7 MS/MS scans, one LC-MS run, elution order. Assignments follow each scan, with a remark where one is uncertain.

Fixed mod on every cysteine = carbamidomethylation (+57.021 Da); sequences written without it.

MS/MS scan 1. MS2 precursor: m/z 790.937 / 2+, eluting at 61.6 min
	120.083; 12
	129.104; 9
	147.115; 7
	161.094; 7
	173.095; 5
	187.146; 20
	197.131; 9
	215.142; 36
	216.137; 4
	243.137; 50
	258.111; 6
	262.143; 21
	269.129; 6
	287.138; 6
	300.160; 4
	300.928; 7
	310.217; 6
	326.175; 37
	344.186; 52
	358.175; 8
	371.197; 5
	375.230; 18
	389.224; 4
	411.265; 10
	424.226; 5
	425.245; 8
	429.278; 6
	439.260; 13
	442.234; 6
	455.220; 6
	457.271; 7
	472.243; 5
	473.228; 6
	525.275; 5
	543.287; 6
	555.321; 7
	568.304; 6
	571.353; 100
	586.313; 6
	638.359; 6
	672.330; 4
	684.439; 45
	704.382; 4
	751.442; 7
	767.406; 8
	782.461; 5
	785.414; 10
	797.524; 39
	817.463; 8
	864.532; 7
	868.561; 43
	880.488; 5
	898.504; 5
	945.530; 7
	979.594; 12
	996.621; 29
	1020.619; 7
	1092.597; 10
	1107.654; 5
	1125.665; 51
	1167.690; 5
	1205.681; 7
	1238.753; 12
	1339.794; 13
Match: SKNGGFLLGAFIGGTAA
Posterior probability: 0.90
Cleavages seen: 8 of 16 | Protein: YtxH domain-containing protein (RAK27_06805, A0AAW9K207) | Location: 2-18 | Observed mass: 1579.859 Da
Assignments:
	120.083; 12 [immonium F]
	129.104; 9 [none]
	147.115; 7 [none]
	161.094; 7 [y2]
	173.095; 5 [none]
	187.146; 20 [none]
	197.131; 9 [none]
	215.142; 36 [none]
	216.137; 4 [b2]
	243.137; 50 [none]
	258.111; 6 [none]
	262.143; 21 [y3]
	269.129; 6 [none]
	287.138; 6 [none]
	300.160; 4 [none]
	300.928; 7 [none]
	310.217; 6 [none]
	326.175; 37 [none]
	344.186; 52 [none]
	358.175; 8 [y5-H2O]
	371.197; 5 [none]
	375.230; 18 [none]
	389.224; 4 [none]
	411.265; 10 [none]
	424.226; 5 [none]
	425.245; 8 [none]
	429.278; 6 [none]
	439.260; 13 [none]
	442.234; 6 [none]
	455.220; 6 [none]
	457.271; 7 [none]
	472.243; 5 [none]
	473.228; 6 [none]
	525.275; 5 [none]
	543.287; 6 [none]
	555.321; 7 [none]
	568.304; 6 [none]
	571.353; 100 [none]
	586.313; 6 [none]
	638.359; 6 [none]
	672.330; 4 [none]
	684.439; 45 [none]
	704.382; 4 [b7]
	751.442; 7 [none]
	767.406; 8 [none]
	782.461; 5 [none]
	785.414; 10 [none]
	797.524; 39 [none]
	817.463; 8 [b8]
	864.532; 7 [none]
	868.561; 43 [none]
	880.488; 5 [none]
	898.504; 5 [none]
	945.530; 7 [b10]
	979.594; 12 [none]
	996.621; 29 [none]
	1020.619; 7 [none]
	1092.597; 10 [b11]
	1107.654; 5 [none]
	1125.665; 51 [none]
	1167.690; 5 [none]
	1205.681; 7 [b12]
	1238.753; 12 [none]
	1339.794; 13 [none]

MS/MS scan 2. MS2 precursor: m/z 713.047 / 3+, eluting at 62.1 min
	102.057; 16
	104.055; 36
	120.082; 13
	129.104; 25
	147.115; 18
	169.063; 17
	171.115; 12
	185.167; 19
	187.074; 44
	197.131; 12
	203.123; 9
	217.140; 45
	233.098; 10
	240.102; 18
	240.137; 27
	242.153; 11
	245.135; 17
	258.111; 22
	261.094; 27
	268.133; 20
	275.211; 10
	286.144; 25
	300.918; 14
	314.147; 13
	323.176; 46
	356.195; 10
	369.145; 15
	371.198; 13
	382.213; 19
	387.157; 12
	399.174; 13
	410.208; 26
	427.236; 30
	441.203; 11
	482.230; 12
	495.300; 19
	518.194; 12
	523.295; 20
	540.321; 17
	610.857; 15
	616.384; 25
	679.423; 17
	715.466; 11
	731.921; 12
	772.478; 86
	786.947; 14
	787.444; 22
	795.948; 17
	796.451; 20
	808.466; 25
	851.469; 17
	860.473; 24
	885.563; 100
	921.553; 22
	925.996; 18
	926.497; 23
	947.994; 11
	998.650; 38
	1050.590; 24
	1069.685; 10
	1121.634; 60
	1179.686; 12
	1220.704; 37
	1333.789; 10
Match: EGVMEQEIVAEIEYQLKK selected as M+1
Posterior probability: 0.99
Cleavages seen: 14 of 17 | Protein: Xaa-Pro peptidase family protein (RAK27_06800, A0AAW9K7V1) | Location: 168-185 | Observed mass: 2136.119 Da (M+1 peak)
Assignments:
	102.057; 16 [a1]
	104.055; 36 [immonium M]
	120.082; 13 [none]
	129.104; 25 [y1-H2O]
	147.115; 18 [y1]
	169.063; 17 [b2-H2O]
	171.115; 12 [none]
	185.167; 19 [none]
	187.074; 44 [b2]
	197.131; 12 [none]
	203.123; 9 [none]
	217.140; 45 [none]
	233.098; 10 [none]
	240.102; 18 [none]
	240.137; 27 [none]
	242.153; 11 [none]
	245.135; 17 [none]
	258.111; 22 [none]
	261.094; 27 [none]
	268.133; 20 [b3-H2O]
	275.211; 10 [y2]
	286.144; 25 [b3]
	300.918; 14 [none]
	314.147; 13 [none]
	323.176; 46 [none]
	356.195; 10 [none]
	369.145; 15 [EQE-H2O internal]
	371.198; 13 [QEI internal]
	382.213; 19 [none]
	387.157; 12 [EQE internal]
	399.174; 13 [b4-H2O]
	410.208; 26 [none]
	427.236; 30 [none]
	441.203; 11 [none]
	482.230; 12 [none]
	495.300; 19 [none]
	518.194; 12 [none]
	523.295; 20 [none]
	540.321; 17 [none]
	610.857; 15 [y10 2+]
	616.384; 25 [none]
	679.423; 17 [y5]
	715.466; 11 [none]
	731.921; 12 [y12 2+]
	772.478; 86 [none]
	786.947; 14 [y13-H2O 2+]
	787.444; 22 [y13-NH3 2+]
	795.948; 17 [y13 2+]
	796.451; 20 [y13 2+ 13C]
	808.466; 25 [y6]
	851.469; 17 [y14-H2O 2+]
	860.473; 24 [y14 2+]
	885.563; 100 [none]
	921.553; 22 [y7]
	925.996; 18 [y15 2+]
	926.497; 23 [y15 2+ 13C]
	947.994; 11 [none]
	998.650; 38 [none]
	1050.590; 24 [y8]
	1069.685; 10 [none]
	1121.634; 60 [y9]
	1179.686; 12 [none]
	1220.704; 37 [y10]
	1333.789; 10 [y11]

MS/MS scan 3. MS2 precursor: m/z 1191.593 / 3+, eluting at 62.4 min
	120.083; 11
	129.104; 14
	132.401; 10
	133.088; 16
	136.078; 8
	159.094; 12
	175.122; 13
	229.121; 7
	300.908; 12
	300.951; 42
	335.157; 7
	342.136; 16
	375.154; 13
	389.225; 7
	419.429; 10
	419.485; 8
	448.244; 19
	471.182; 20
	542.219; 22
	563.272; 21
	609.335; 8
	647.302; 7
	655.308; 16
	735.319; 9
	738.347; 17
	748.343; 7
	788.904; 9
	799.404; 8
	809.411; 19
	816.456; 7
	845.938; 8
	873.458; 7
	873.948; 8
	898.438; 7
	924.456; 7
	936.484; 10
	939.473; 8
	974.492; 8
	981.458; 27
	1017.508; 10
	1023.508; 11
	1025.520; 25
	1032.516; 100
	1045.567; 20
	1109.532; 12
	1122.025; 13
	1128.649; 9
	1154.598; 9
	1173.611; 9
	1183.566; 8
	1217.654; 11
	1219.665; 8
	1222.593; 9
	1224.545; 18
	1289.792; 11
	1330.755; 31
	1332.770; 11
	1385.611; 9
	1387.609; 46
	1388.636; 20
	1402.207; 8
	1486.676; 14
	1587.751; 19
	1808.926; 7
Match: SDPYKVELITALPEDEAITVYDQGDFVDLCR selected as M+1
Posterior probability: 0.90
Cleavages seen: 15 of 30 | Protein: Threonine--tRNA ligase (thrS, A0AAW9KAG6) | Location: 152-182 | Observed mass: 3571.757 Da (M+1 peak)
Assignments:
	120.083; 11 [immonium F]
	129.104; 14 [none]
	132.401; 10 [none]
	133.088; 16 [none]
	136.078; 8 [immonium Y]
	159.094; 12 [none]
	175.122; 13 [y1]
	229.121; 7 [none]
	300.908; 12 [none]
	300.951; 42 [none]
	335.157; 7 [y2]
	342.136; 16 [PED internal]
	375.154; 13 [none]
	389.225; 7 [PYK internal]
	419.429; 10 [none]
	419.485; 8 [none]
	448.244; 19 [y3]
	471.182; 20 [none]
	542.219; 22 [PEDEA internal]
	563.272; 21 [y4]
	609.335; 8 [b11 2+]
	647.302; 7 [none]
	655.308; 16 [none]
	735.319; 9 [y12-NH3 2+]
	738.347; 17 [none]
	748.343; 7 [none]
	788.904; 9 [none]
	799.404; 8 [none]
	809.411; 19 [y6]
	816.456; 7 [none]
	845.938; 8 [none]
	873.458; 7 [none]
	873.948; 8 [none]
	898.438; 7 [none]
	924.456; 7 [none]
	936.484; 10 [b17 2+]
	939.473; 8 [none]
	974.492; 8 [none]
	981.458; 27 [y8]
	1017.508; 10 [none]
	1023.508; 11 [none]
	1025.520; 25 [none]
	1032.516; 100 [none]
	1045.567; 20 [b9]
	1109.532; 12 [y9]
	1122.025; 13 [none]
	1128.649; 9 [none]
	1154.598; 9 [none]
	1173.611; 9 [none]
	1183.566; 8 [none]
	1217.654; 11 [b11]
	1219.665; 8 [none]
	1222.593; 9 [none]
	1224.545; 18 [y10]
	1289.792; 11 [none]
	1330.755; 31 [b12]
	1332.770; 11 [none]
	1385.611; 9 [none]
	1387.609; 46 [y11]
	1388.636; 20 [none]
	1402.207; 8 [none]
	1486.676; 14 [y12]
	1587.751; 19 [y13]
	1808.926; 7 [none]

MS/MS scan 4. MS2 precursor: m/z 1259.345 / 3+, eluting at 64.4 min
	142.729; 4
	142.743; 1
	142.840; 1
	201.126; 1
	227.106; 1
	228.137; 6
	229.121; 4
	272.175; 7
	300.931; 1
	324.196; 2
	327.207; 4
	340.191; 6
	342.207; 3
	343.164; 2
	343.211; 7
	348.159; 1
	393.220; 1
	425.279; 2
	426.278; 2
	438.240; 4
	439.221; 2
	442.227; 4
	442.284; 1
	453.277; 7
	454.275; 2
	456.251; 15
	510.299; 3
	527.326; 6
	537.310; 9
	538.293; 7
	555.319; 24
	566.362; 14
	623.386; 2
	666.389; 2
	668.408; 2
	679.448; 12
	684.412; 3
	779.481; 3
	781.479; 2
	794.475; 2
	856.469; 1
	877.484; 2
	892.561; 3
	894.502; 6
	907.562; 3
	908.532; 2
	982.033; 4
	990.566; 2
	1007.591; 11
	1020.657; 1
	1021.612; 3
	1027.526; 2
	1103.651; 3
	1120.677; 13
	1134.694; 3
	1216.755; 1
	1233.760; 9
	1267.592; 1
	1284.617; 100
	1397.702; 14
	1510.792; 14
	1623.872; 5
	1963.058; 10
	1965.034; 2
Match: unidentified
Observed mass: 3775.013 Da

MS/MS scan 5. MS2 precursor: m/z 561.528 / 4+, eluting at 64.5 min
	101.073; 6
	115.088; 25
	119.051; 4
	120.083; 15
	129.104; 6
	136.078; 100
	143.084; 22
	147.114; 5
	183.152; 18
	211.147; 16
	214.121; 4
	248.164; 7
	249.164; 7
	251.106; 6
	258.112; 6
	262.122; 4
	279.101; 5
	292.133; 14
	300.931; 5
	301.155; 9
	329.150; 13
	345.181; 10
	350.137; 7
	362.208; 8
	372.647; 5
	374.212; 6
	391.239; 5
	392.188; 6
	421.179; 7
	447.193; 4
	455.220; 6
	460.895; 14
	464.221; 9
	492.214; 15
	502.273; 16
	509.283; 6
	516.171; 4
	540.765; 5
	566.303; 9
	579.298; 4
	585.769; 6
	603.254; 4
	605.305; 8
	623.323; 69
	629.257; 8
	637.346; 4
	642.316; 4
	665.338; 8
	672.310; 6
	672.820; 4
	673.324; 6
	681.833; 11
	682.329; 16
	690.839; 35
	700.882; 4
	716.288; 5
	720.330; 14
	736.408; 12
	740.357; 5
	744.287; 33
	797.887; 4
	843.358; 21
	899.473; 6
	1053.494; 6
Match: AAADYLDVPLYQYLGGFNTK + an aluminium ion in place of three protons (+23.958 Da) (site open)
Posterior probability: 0.90
Observed mass: 2242.083 Da
Assignments:
	101.073; 6 [immonium Q]
	115.088; 25 [a2]
	119.051; 4 [none]
	120.083; 15 [immonium F]
	129.104; 6 [y1-H2O]
	136.078; 100 [immonium Y]
	143.084; 22 [b2]
	147.114; 5 [y1]
	183.152; 18 [PL-CO internal]
	211.147; 16 [PL internal]
	214.121; 4 [b3]
	248.164; 7 [y2]
	249.164; 7 [none]
	251.106; 6 [DY-CO internal]
	258.112; 6 [AAD internal]
	262.122; 4 [FN internal]
	279.101; 5 [DY internal]
	292.133; 14 [YQ internal]
	300.931; 5 [none]
	301.155; 9 [a4]
	329.150; 13 [b4]
	345.181; 10 [y3-NH3]
	350.137; 7 [ADY internal]
	362.208; 8 [y3]
	372.647; 5 [none]
	374.212; 6 [PLY internal]
	391.239; 5 [none]
	392.188; 6 [DYL internal]
	421.179; 7 [AADY internal]
	447.193; 4 [none]
	455.220; 6 [none]
	460.895; 14 [none]
	464.221; 9 [a5]
	492.214; 15 [b5]
	502.273; 16 [PLYQ internal]
	509.283; 6 [y4]
	516.171; 4 [none]
	540.765; 5 [none]
	566.303; 9 [y5]
	579.298; 4 [none]
	585.769; 6 [none]
	603.254; 4 [none]
	605.305; 8 [b6]
	623.323; 69 [y6]
	629.257; 8 [none]
	637.346; 4 [none]
	642.316; 4 [none]
	665.338; 8 [PLYQY internal]
	672.310; 6 [none]
	672.820; 4 [none]
	673.324; 6 [none]
	681.833; 11 [none]
	682.329; 16 [none]
	690.839; 35 [none]
	700.882; 4 [none]
	716.288; 5 [a7]
	720.330; 14 [none]
	736.408; 12 [y7]
	740.357; 5 [none]
	744.287; 33 [b7]
	797.887; 4 [none]
	843.358; 21 [b8]
	899.473; 6 [y8]
	1053.494; 6 [b10]

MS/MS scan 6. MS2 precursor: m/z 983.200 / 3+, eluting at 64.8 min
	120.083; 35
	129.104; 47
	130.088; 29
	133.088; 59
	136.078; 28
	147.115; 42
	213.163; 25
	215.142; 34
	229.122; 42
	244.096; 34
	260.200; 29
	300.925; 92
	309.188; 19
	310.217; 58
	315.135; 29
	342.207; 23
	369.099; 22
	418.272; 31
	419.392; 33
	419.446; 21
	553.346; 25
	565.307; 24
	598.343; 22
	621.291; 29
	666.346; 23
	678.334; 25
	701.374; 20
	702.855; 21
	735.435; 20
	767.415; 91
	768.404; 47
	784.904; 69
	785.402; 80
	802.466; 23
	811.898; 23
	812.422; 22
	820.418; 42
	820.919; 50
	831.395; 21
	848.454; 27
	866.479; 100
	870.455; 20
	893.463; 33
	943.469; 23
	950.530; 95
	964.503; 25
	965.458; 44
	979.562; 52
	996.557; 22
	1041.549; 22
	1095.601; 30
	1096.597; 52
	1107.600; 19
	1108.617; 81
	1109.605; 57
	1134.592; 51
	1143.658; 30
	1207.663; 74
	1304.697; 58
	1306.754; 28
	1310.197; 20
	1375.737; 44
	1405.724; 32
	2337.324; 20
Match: LTLPQLSNEVTENEAVVEIVTTM[+15.9949]GTIK selected as M+2
Posterior probability: 0.85
Cleavages seen: 15 of 26 | Protein: Peptidyl-prolyl cis-trans isomerase (RAK27_05850, A0AAW9JU83) | Location: 61-87 | Observed mass: 2946.578 Da (M+2 peak)
Assignments:
	120.083; 35 [none]
	129.104; 47 [y1-H2O]
	130.088; 29 [y1-NH3]
	133.088; 59 [none]
	136.078; 28 [none]
	147.115; 42 [y1]
	213.163; 25 [none]
	215.142; 34 [b2]
	229.122; 42 [none]
	244.096; 34 [none]
	260.200; 29 [y2]
	300.925; 92 [none]
	309.188; 19 [none]
	310.217; 58 [b3-H2O]
	315.135; 29 [NEA internal]
	342.207; 23 [VEI internal]
	369.099; 22 [none]
	418.272; 31 [y4]
	419.392; 33 [none]
	419.446; 21 [none]
	553.346; 25 [b5]
	565.307; 24 [y5]
	598.343; 22 [none]
	621.291; 29 [none]
	666.346; 23 [y6]
	678.334; 25 [none]
	701.374; 20 [none]
	702.855; 21 [none]
	735.435; 20 [b7-H2O]
	767.415; 91 [y7]
	768.404; 47 [none]
	784.904; 69 [none]
	785.402; 80 [none]
	802.466; 23 [none]
	811.898; 23 [none]
	812.422; 22 [none]
	820.418; 42 [none]
	820.919; 50 [none]
	831.395; 21 [none]
	848.454; 27 [y8-H2O]
	866.479; 100 [y8]
	870.455; 20 [none]
	893.463; 33 [none]
	943.469; 23 [none]
	950.530; 95 [none]
	964.503; 25 [none]
	965.458; 44 [none]
	979.562; 52 [y9]
	996.557; 22 [b9]
	1041.549; 22 [none]
	1095.601; 30 [b10]
	1096.597; 52 [b10 13C]
	1107.600; 19 [none]
	1108.617; 81 [y10]
	1109.605; 57 [none]
	1134.592; 51 [none]
	1143.658; 30 [none]
	1207.663; 74 [y11]
	1304.697; 58 [none]
	1306.754; 28 [y12]
	1310.197; 20 [none]
	1375.737; 44 [none]
	1405.724; 32 [none]
	2337.324; 20 [none]

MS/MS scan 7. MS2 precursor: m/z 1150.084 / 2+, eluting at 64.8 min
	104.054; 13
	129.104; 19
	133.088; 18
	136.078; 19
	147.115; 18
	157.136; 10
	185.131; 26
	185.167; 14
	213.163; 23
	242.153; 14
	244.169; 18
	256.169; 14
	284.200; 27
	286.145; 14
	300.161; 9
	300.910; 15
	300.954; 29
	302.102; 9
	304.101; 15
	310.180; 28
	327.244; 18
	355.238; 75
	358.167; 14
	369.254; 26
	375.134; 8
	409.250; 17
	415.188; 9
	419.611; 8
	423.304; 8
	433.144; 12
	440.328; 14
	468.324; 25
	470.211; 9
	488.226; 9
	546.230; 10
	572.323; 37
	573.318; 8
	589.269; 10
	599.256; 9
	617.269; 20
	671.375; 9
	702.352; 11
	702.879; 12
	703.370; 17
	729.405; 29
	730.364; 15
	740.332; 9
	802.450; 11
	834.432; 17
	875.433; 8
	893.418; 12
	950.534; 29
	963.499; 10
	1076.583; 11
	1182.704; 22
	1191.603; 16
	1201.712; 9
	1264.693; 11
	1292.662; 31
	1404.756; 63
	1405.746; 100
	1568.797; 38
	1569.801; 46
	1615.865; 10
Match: LAMGDEIYLTDLEYVYVYK selected as M+1
Posterior probability: 0.99
Cleavages seen: 15 of 18 | Protein: Class A sortase (RAK27_02990, A0AAW9JVV5) | Location: 159-177 | Observed mass: 2298.153 Da (M+1 peak)
Assignments:
	104.054; 13 [immonium M]
	129.104; 19 [y1-H2O]
	133.088; 18 [none]
	136.078; 19 [immonium Y]
	147.115; 18 [y1]
	157.136; 10 [a2]
	185.131; 26 [b2]
	185.167; 14 [none]
	213.163; 23 [none]
	242.153; 14 [none]
	244.169; 18 [none]
	256.169; 14 [none]
	284.200; 27 [none]
	286.145; 14 [none]
	300.161; 9 [none]
	300.910; 15 [none]
	300.954; 29 [none]
	302.102; 9 [GDE internal]
	304.101; 15 [MGD internal]
	310.180; 28 [y2]
	327.244; 18 [none]
	355.238; 75 [none]
	358.167; 14 [DEI internal]
	369.254; 26 [none]
	375.134; 8 [none]
	409.250; 17 [y3]
	415.188; 9 [GDEI internal]
	419.611; 8 [none]
	423.304; 8 [none]
	433.144; 12 [MGDE internal]
	440.328; 14 [none]
	468.324; 25 [none]
	470.211; 9 [b5-H2O]
	488.226; 9 [b5]
	546.230; 10 [none]
	572.323; 37 [y4]
	573.318; 8 [none]
	589.269; 10 [a6]
	599.256; 9 [b6-H2O]
	617.269; 20 [b6]
	671.375; 9 [y5]
	702.352; 11 [none]
	702.879; 12 [none]
	703.370; 17 [y11 2+]
	729.405; 29 [none]
	730.364; 15 [b7]
	740.332; 9 [none]
	802.450; 11 [none]
	834.432; 17 [y6]
	875.433; 8 [none]
	893.418; 12 [b8]
	950.534; 29 [none]
	963.499; 10 [y7]
	1076.583; 11 [y8]
	1182.704; 22 [none]
	1191.603; 16 [y9]
	1201.712; 9 [none]
	1264.693; 11 [none]
	1292.662; 31 [y10]
	1404.756; 63 [none]
	1405.746; 100 [y11]
	1568.797; 38 [y12]
	1569.801; 46 [y12 13C]
	1615.865; 10 [none]

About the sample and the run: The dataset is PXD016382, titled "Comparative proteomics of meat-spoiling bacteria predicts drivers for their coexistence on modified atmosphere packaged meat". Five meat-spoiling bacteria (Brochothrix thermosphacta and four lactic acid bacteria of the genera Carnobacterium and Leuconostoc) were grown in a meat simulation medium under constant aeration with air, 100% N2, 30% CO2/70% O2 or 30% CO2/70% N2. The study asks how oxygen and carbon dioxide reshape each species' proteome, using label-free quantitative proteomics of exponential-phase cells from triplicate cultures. Recorded for this sample: material: bacterial cells; medium: meat simulation medium; time: exponential growth phase. Peptides were produced with trypsin as the protease. How were the spectra acquired? On Q Exactive HF-X, using HCD.